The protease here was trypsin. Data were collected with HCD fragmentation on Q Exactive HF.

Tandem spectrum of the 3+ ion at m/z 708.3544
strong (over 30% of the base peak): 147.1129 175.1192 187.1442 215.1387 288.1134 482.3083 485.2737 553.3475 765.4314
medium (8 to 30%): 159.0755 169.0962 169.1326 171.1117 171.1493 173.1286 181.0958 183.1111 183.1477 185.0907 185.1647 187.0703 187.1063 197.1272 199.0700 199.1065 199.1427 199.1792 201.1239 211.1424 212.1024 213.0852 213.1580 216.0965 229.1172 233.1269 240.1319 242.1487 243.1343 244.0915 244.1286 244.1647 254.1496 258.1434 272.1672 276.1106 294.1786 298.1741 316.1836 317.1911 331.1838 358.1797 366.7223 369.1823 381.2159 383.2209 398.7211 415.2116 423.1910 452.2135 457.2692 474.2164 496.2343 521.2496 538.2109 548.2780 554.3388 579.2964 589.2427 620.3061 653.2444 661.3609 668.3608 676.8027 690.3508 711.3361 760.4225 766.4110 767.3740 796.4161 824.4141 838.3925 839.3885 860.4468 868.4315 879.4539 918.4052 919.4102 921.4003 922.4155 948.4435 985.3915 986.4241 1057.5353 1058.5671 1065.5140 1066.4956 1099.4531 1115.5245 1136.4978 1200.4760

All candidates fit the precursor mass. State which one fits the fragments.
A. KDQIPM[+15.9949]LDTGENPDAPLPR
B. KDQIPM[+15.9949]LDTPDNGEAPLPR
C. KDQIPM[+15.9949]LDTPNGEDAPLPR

A, namely KDQIPM[+15.9949]LDTGENPDAPLPR. Count the b and y ions that match: 12 for A, 7 for B and 8 for C.

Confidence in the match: 0.99
Matched peaks: y1 at 175.1192 | b2 at 244.1286 | y2 at 272.1672 | internal IPM[+15.9949] at 358.1797 | y7 2+ at 383.2209 | y4 at 482.3083 | b4 at 485.2737 | b9-NH3 2+ at 521.2496 | y5 at 553.3475 | y6 at 668.3608 | b6-H2O at 711.3361 | y7 at 765.4314 | y8 at 879.4539 | y10 at 1065.5140 | b10 at 1115.5245